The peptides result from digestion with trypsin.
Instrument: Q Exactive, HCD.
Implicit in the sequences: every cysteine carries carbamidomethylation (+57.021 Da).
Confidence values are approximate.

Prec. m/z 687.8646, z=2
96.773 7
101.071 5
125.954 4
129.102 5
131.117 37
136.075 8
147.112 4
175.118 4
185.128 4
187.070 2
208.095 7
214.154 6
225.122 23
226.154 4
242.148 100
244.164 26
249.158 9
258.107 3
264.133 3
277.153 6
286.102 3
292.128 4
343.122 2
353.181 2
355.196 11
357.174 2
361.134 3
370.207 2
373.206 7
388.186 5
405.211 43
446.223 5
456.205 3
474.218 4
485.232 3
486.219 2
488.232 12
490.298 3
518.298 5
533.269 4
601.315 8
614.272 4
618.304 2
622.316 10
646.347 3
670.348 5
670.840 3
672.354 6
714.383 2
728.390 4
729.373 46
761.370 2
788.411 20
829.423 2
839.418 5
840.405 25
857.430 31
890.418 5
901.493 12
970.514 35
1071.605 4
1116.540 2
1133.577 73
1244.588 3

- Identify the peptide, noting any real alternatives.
  LQYLQGAIDEPK
Estimated confidence: 99%
Lower-ranked matches: none

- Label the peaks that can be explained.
  - 242.148: b2
- 1133.577: y10
- 729.373: y7
- 405.211: b3
- 970.514: y9
- 857.430: y8
- 244.164: y2
- 840.405: y8-NH3
- 225.122: b2-NH3
- 488.232: y4
- 355.196: y3-H2O
- 622.316: y11-H2O++
- 249.158: internal YL-CO
- 136.075: immonium Y
- 601.315: y5
- 373.206: y3
- 672.354: y6
- 214.154: a2
- 277.153: internal YL
- 518.298: b4
- 839.418: y8-H2O
- 101.071: immonium Q
- 388.186: b3-NH3
- 129.102: y1-H2O
- 533.269: internal QYLQ
- 185.128: internal AI
- 292.128: internal QY
- 147.112: y1
- 226.154: y2-H2O
- 490.298: a4
- 264.133: internal QY-CO
- 646.347: b5
- 370.207: internal LQGA
- 357.174: internal GAID
- 1116.540: y10-NH3

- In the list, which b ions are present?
  b2, b3, b4 and b5.

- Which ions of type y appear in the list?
  y1, y2, y3, y4, y5, y6, y7, y8, y9 and y10.

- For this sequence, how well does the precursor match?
  From the calculated m/z, 687.8668, an error of -3.2 ppm follows.